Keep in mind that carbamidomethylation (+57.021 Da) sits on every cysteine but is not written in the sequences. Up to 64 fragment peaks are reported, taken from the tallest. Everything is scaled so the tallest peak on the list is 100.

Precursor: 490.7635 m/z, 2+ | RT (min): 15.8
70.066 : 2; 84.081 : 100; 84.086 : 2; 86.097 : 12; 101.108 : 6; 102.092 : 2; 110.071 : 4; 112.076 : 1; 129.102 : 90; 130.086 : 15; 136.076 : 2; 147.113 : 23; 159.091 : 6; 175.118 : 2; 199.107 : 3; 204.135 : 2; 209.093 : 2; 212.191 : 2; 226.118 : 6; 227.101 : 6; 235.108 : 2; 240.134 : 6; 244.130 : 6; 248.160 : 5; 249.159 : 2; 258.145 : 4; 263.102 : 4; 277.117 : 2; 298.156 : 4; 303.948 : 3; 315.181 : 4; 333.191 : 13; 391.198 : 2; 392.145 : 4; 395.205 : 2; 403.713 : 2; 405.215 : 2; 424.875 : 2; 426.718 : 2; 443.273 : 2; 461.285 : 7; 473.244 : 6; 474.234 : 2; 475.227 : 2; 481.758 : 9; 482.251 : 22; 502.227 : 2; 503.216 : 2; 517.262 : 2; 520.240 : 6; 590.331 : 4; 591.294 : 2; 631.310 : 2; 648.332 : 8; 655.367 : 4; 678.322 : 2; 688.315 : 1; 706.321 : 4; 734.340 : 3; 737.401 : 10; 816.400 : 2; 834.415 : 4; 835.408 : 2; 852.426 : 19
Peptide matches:
1) KDFEKWK (confidence 0.99)
PTMs: none
Formula: C47H69N11O12
Monoisotopic mass: 979.5127 Da
Precursor mass error: -0.3 ppm
Matched intensity: 78%
Cleavages seen: 6 of 6
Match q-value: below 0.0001
Source protein: Nebulin (Neb, A0A571BF58)
Neutral mass: 979.512 Da
Residues whose order the peaks leave open: none
Peaks accounted for:
- y1, 147.113
- y2, 333.191
- y3, 461.285
- y4, 590.331
- y5, 737.401
- y6, 852.426
- y6++, 426.718
- b2, 244.130
- b3, 391.198
- b4, 520.240
- b5, 648.332
- b6, 834.415
- y1-H2O, 129.102
- y1-NH3, 130.086
- y2-H2O, 315.181
- b2-H2O, 226.118
- b2-NH3, 227.101
- b4-H2O, 502.227
- b4-NH3, 503.216
- b5-NH3, 631.310
- b6-H2O, 816.400
- a1, 101.108
- precursor-H2O++, 481.758
- precursor-NH3++, 482.251
- int(DFE), 392.145
- int(FEK), 405.215
- int(FEKW), 591.294
- imm. K-NH3, 84.081
- imm. W, 159.091

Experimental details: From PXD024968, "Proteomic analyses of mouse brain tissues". Taxon: Mus musculus. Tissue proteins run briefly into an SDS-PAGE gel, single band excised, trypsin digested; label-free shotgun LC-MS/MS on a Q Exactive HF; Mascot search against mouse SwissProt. Proteins were cut into peptides with trypsin. Acquisition details: instrument Q Exactive HF, fragmentation HCD.